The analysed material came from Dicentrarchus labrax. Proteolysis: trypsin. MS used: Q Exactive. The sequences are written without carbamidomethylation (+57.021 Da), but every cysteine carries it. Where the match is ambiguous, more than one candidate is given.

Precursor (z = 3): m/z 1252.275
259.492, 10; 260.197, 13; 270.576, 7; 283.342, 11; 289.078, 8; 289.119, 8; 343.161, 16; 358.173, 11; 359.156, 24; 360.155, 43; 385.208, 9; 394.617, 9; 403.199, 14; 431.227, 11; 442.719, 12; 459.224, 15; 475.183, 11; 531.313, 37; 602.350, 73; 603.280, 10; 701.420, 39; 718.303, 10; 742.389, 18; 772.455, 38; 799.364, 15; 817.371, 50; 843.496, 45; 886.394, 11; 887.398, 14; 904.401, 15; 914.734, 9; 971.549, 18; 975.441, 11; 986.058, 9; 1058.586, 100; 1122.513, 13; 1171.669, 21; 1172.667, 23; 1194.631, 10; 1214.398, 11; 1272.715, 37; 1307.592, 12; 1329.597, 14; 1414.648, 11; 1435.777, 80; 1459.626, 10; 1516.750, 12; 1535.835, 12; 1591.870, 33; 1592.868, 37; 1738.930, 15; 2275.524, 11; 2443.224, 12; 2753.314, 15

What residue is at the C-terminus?
K (lysine).

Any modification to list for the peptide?
The answer is no.

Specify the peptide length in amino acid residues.
Residue count: 37.

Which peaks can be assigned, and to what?
260.20 [y2 +IK], 531.31 [y5 +GDV], 602.35 [y6 +A], 701.42 [y7 +V], 772.46 [y8 +A], 843.50 [y9 +A], 971.55 [y10 +Q], 1058.59 [y11 +S], 1171.67 [y12 +I], 1272.72 [y13 +T], 1435.78 [y14 +Y], 1591.87 [y16 +GV], 1738.93 [y17 +F], 359.16 [b4], 603.28 [b6 +PF], 718.30 [b7 +D], 817.37 [b8 +V], 904.40 [b9 +S], 975.44 [b10 +A], 1122.51 [b11 +F], 1307.59 [b13 +NA], 799.36 [b8-H2O], 886.39 [b9-H2O], 343.16 [internal VAGD], 358.17 [internal SQAA], 360.16 [internal DPF], 385.21 [internal GDVI], 459.22 [internal PFDV], 475.18 [internal DPFD], 1172.67 [y12 iso1], 1592.87 [y16 iso1]

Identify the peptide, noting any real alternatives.
#1 ATADPFDVSAFNASYSDSGLFGVYTISQAAVAGDVIK: 0.99

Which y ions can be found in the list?
y2, y5, y6, y7, y8, y9, y10, y11, y12, y13, y14, y16 and y17.